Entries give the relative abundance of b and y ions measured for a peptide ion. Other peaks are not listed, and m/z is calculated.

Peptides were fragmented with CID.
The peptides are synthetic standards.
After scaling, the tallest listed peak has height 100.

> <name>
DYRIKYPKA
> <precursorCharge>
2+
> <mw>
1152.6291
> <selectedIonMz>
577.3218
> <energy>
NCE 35
#m/z	intensidade	atribuição
218.150	3	y2
239.637	1	y4^2
279.098	1	b2
315.203	16	y3
360.226	1	y6^2
420.224	1	b6^2
435.199	7	b3
438.277	3	y7^2
468.751	8	b7^2
478.266	9	y4
519.808	100	y8^2
532.798	100	b8^2
548.283	5	b4
606.361	1	y5
676.378	16	b5
719.445	3	y6
839.441	26	b6
875.546	1	y7
936.494	3	b7
1038.609	1	y8
1064.589	1	b8

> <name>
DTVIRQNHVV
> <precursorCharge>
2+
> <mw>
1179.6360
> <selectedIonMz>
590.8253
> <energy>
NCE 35
#m/z	intensidade	atribuição
217.082	2	b2
217.155	2	y2
293.171	1	b5^2
298.661	1	y5^2
316.150	1	b3
354.214	1	y3
357.201	1	b6^2
376.712	1	y6^2
429.234	1	b4
433.254	2	y7^2
482.752	100	b8^2
482.788	100	y8^2
532.286	95	b9^2
533.312	15	y9^2
585.336	1	b5
596.315	1	y5
713.394	3	b6
752.416	4	y6
827.437	47	b7
865.500	3	y7
964.496	12	b8
964.569	12	y8
1063.564	1	b9
1065.616	1	y9

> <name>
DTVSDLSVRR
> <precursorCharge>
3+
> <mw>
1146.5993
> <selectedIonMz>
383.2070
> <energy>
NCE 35
#m/z	intensidade	atribuição
166.114	1	y2^2
175.119	1	y1
215.648	27	y3^2
217.082	11	b2
259.164	1	y4^2
316.150	14	b3
331.220	1	y2
416.735	83	y7^2
430.288	1	y3
466.270	100	y8^2
487.251	1	b9^2
516.793	1	y9^2
517.320	1	y4
518.209	58	b5
630.405	1	y5
631.293	1	b6
718.325	1	b7
745.432	1	y6
817.394	1	b8
832.464	1	y7

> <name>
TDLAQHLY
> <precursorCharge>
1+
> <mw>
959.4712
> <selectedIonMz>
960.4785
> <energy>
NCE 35
#m/z	intensidade	atribuição
330.166	1	b3
401.203	1	b4
432.224	13	y3
529.262	2	b5
560.283	3	y4
631.320	5	y5
666.321	36	b6
744.404	25	y6
779.405	100	b7
859.431	1	y7

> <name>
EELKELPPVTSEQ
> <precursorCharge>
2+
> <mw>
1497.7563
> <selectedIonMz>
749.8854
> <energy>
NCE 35
#m/z	intensidade	atribuição
259.092	1	b2
276.119	2	y2
363.151	3	y3
372.177	3	b3
420.229	1	b7^2
464.199	14	y4
500.271	1	b4
518.290	1	b9^2
563.267	1	y5
564.301	1	y10^2
568.814	1	b10^2
612.330	2	b11^2
620.843	2	y11^2
629.314	3	b5
660.320	13	y6
676.851	4	b12^2
685.364	1	y12^2
742.398	38	b6
757.373	100	y7
839.451	7	b7
870.457	2	y8
936.504	1	b8
999.499	2	y9
1035.572	20	b9
1127.594	2	y10
1136.620	7	b10
1223.652	2	b11
1240.678	1	y11
1352.694	7	b12

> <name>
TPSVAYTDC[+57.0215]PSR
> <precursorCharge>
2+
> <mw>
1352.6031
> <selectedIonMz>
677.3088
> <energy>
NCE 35
#m/z	intensidade	atribuição
199.108	4	b2
262.151	1	y2
286.140	4	b3
359.204	25	y3
368.158	2	y6^2
385.208	10	b4
449.690	2	y7^2
456.245	17	b5
485.208	3	y8^2
519.234	50	y4
578.259	6	y10^2
619.309	7	b6
626.785	25	y11^2
634.261	24	y5
720.356	4	b7
735.309	52	y6
835.383	26	b8
898.372	83	y7
969.409	100	y8
995.414	13	b9
1068.478	13	y9
1092.467	1	b10
1155.510	18	y10
1179.499	4	b11

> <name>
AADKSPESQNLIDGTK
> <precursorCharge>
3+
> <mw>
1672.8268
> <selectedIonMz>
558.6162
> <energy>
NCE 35
#m/z	intensidade	atribuição
237.121	1	b5^2
248.160	1	y2
258.108	4	b3
267.150	1	y5^2
305.182	4	y3
323.692	2	y6^2
350.169	5	b7^2
380.714	7	y7^2
386.203	8	b4
393.685	7	b8^2
420.209	36	y4
444.743	8	y8^2
457.714	21	b9^2
473.235	12	b5
488.259	17	y9^2
514.736	31	b10^2
533.293	100	y5
570.288	2	b6
571.278	82	b11^2
601.307	9	y11^2
627.820	25	b12^2
644.823	10	y12^2
646.377	26	y6
685.333	4	b13^2
699.331	21	b7
713.844	4	b14^2
760.420	40	y7
764.368	6	b15^2
766.384	78	y14^2
786.363	8	b8
801.902	5	y15^2
888.479	2	y8
914.421	8	b9
975.511	2	y9
1028.464	4	b10
1104.553	1	y10
1141.548	1	b11
1201.606	1	y11
1254.632	1	b12

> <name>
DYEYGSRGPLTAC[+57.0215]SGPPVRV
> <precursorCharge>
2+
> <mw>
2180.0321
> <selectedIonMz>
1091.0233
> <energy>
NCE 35
#m/z	intensidade	atribuição
373.256	1	y3
408.140	1	b3
470.309	1	y4
522.269	1	y10^2
567.361	2	y5
571.203	1	b4
578.811	1	y11^2
620.286	1	b11^2
624.383	2	y6
627.337	1	y12^2
628.225	1	b5
655.804	1	b12^2
655.848	1	y13^2
711.415	2	y7
715.257	1	b6
733.898	1	y14^2
735.820	1	b13^2
777.414	1	y15^2
779.336	1	b14^2
805.925	2	y16^2
856.373	1	b16^2
871.358	6	b7
871.445	6	y8
887.457	25	y17^2
928.380	1	b8
942.483	4	y9
951.978	2	y18^2
954.433	1	b18^2
1025.432	2	b9
1033.510	100	y19^2
1043.530	5	y10
1138.516	1	b10
1156.614	1	y11
1239.564	1	b11
1253.667	4	y12
1310.601	14	b12
1310.688	14	y13
1466.790	1	y14
1470.632	1	b13
1553.822	1	y15
1557.664	1	b14
1610.843	1	y16
1614.685	3	b15
1711.738	1	b16
1808.791	1	b17
1907.859	1	b18

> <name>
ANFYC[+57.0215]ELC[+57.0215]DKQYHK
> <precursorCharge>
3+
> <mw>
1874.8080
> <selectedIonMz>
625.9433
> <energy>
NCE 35
#m/z	intensidade	atribuição
186.087	5	b2
224.121	1	y3^2
284.172	1	y2
288.150	4	y4^2
333.156	10	b3
352.198	4	y5^2
409.711	1	y6^2
447.235	1	y3
496.219	3	b4
546.269	7	y8^2
575.294	2	y4
610.790	7	y9^2
656.250	1	b5
703.389	2	y5
715.297	1	b11^2
772.337	100	y11^2
785.292	1	b6
796.829	1	b12^2
818.416	1	y6
898.376	1	b7
902.893	7	y13^2
978.446	1	y7
1058.407	1	b8
1091.530	1	y8
1173.434	1	b9
1220.573	1	y9
1301.529	1	b10
1380.604	1	y10
1543.667	1	y11
1592.651	1	b12

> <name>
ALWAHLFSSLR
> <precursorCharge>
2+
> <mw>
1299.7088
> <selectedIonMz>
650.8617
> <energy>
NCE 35
#m/z	intensidade	atribuição
185.128	1	b2
288.203	2	y2
290.156	1	b5^2
305.171	1	y5^2
371.208	18	b3
375.235	7	y3
420.232	1	b7^2
430.243	46	y7^2
442.245	15	b4
462.267	23	y4
465.761	17	y8^2
507.264	1	b9^2
558.801	100	y9^2
579.304	23	b5
609.336	69	y5
615.343	9	y10^2
692.388	31	b6
722.420	61	y6
839.456	12	b7
859.478	82	y7
926.488	5	b8
930.516	46	y8
1013.520	2	b9
1116.595	13	y9
1126.604	2	b10
1229.679	1	y10

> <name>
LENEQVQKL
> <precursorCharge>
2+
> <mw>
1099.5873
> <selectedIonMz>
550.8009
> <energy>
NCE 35
#m/z	intensidade	atribuição
243.134	41	b2
244.166	8	y4^2
260.197	68	y2
357.177	18	b3
388.255	26	y3
429.738	10	y7^2
485.254	34	b8^2
486.219	14	b4
487.324	30	y4
494.259	9	y8^2
614.278	30	b5
615.382	22	y5
713.346	43	b6
744.425	17	y6
841.405	100	b7
858.468	95	y7
969.500	10	b8
987.511	7	y8

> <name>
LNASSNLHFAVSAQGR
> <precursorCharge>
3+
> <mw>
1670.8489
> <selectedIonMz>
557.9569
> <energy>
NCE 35
#m/z	intensidade	atribuição
175.119	1	y1
180.603	1	y3^2
216.122	1	y4^2
228.134	10	b2
232.140	1	y2
259.638	1	y5^2
299.171	4	b3
309.172	1	y6^2
360.199	2	y3
386.203	1	b4
418.225	1	y8^2
419.214	1	b8^2
431.236	5	y4
473.235	1	b5
486.754	4	y9^2
492.749	2	b9^2
518.268	14	y5
528.267	4	b10^2
543.296	6	y10^2
577.801	3	b11^2
587.278	1	b6
600.318	8	y11^2
617.337	5	y6
621.317	2	b12^2
643.834	25	y12^2
656.836	1	b13^2
687.350	37	y13^2
688.374	11	y7
700.362	1	b7
720.865	1	b14^2
722.868	100	y14^2
749.376	1	b15^2
779.890	25	y15^2
835.442	2	y8
837.421	1	b8
972.501	1	y9
984.490	1	b9
1055.527	1	b10
1085.585	1	y10
1154.595	1	b11
1199.628	1	y11
1241.627	1	b12
1286.660	1	y12
1440.723	1	b14

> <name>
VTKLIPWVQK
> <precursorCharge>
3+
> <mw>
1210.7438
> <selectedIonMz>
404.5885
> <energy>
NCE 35
#m/z	intensidade	atribuição
138.089	1	y2^2
147.113	1	y1
187.624	1	y3^2
201.123	3	b2
221.655	1	b4^2
275.171	2	y2
278.197	11	b5^2
280.663	1	y4^2
329.190	100	y5^2
329.218	100	b3
374.240	15	y3
385.732	1	y6^2
419.763	4	b7^2
442.274	4	y7^2
442.302	4	b4
469.297	2	b8^2
506.321	10	y8^2
533.326	1	b9^2
555.386	32	b5
556.845	26	y9^2
560.319	11	y4
652.439	1	b6
657.372	23	y5
770.456	1	y6
838.519	1	b7
883.540	1	y7
937.587	1	b8